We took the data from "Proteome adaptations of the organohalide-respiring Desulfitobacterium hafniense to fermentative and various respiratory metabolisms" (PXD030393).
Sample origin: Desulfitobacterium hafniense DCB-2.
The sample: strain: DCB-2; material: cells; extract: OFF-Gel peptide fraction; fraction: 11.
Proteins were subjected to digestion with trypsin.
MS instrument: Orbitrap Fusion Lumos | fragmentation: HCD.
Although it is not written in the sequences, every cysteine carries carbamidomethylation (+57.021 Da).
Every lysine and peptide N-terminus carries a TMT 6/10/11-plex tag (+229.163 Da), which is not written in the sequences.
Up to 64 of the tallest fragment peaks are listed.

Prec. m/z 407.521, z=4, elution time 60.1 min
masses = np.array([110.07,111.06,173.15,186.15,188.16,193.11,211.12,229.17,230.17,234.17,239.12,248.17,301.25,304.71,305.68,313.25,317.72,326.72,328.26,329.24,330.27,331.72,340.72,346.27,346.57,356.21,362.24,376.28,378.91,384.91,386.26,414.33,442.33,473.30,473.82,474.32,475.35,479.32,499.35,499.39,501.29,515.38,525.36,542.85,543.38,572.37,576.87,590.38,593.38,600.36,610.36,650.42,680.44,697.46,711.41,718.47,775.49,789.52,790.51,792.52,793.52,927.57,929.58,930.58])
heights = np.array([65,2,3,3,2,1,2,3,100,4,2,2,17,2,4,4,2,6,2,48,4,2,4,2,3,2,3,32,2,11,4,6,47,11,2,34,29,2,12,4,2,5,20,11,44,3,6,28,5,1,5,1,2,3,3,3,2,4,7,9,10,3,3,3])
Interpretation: VITHKDVK - confident
Elemental formula: C66[13C]12H134N15[15N]3O18
Calculated mass: 1626.0437 Da
Explained intensity: 81%
Cleavages seen: 7 of 7
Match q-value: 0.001
Source protein: Aldehyde oxidase and xanthine dehydrogenase molybdopterin binding (Dhaf_3146, B8G1B6)
Location: 239-246
Order not fixed by the main ion series: none
Marked peaks: 230.17 (tag ion), 110.07 (H immonium), 329.24 (b1), 442.33 (b2), 543.38 (b3), 474.32 (y4++), 376.28 (y1), 475.35 (y2), 590.38 (y3), 525.36 (b3-H2O), 301.25 (a1), 473.30 (int. KD), 542.85 (y5++), 384.91 (b6+++), 576.87 (b6++), 414.33 (a2), 515.38 (a3), 610.36 (int. HKD), 593.38 (y6++), 340.72 (b4++), 711.41 (int. THKD), 346.57 (b5+++), 362.24 (y5+++), 572.37 (y3-H2O), 680.44 (b4), 239.12 (int. TH), 211.12 (int. TH-CO), 331.72 (b4-H2O++)